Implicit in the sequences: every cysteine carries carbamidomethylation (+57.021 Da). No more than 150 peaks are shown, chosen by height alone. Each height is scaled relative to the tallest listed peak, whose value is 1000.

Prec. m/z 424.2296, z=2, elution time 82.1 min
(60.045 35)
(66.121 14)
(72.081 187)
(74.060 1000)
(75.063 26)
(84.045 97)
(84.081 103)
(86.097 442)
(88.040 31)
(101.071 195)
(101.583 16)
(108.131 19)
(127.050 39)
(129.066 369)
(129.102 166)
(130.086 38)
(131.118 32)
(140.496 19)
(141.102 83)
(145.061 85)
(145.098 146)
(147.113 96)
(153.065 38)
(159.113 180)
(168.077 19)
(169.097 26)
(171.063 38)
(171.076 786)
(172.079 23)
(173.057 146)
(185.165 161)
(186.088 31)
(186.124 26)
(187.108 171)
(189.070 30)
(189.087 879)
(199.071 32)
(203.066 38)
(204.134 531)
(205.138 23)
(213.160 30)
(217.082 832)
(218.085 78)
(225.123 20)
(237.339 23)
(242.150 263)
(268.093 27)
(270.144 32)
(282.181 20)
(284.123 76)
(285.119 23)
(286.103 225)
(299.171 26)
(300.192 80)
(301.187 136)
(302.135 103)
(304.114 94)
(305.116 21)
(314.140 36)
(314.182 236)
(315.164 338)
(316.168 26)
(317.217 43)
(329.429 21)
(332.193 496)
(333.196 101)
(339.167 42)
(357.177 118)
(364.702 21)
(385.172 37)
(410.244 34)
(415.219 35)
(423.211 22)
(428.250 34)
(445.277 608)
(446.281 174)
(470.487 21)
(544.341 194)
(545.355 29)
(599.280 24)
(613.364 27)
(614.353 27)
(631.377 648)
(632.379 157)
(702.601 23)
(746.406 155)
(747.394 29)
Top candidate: TDSVIQGK (0.99)
Precursor mass error: -0.1 ppm
Bonds covered: 7 of 7
Measured neutral mass: 846.445 Da
Peak assignments:
147.11,y1
204.13,y2
332.19,y3
445.28,y4
544.34,y5
631.38,y6
746.41,y7
217.08,b2
304.11,b3
129.10,y1-18
130.09,y1-17
186.12,y2-18
187.11,y2-17
314.18,y3-18
315.16,y3-17
428.25,y4-17
613.36,y6-18
614.35,y6-17
364.70,y7-18(2+)
199.07,b2-18
286.10,b3-18
385.17,b4-18
74.06,a1
189.09,a2
185.17,internal VI-28
186.09,internal QG
203.07,internal DS
213.16,internal VI
242.15,internal IQ
282.18,internal SVI-18
284.12,internal DSV-18
299.17,internal IQG
300.19,internal SVI
302.14,internal DSV
415.22,internal DSVI
60.05,imm S
72.08,imm V
84.05,imm Q-17
84.08,imm K-17
86.10,imm L/I
88.04,imm D
101.07,imm Q
75.06,a1 isotope
205.14,y2 isotope
218.09,b2 isotope
305.12,b3 isotope
316.17,y3-17 isotope
333.20,y3 isotope
446.28,y4 isotope
632.38,y6 isotope

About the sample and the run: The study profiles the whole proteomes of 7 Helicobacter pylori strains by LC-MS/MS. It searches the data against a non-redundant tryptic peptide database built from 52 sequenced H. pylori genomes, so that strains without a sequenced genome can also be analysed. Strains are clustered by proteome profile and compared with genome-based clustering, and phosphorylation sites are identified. Sample details: organism: Helicobacter pylori. The peptides come from proteins digested with trypsin.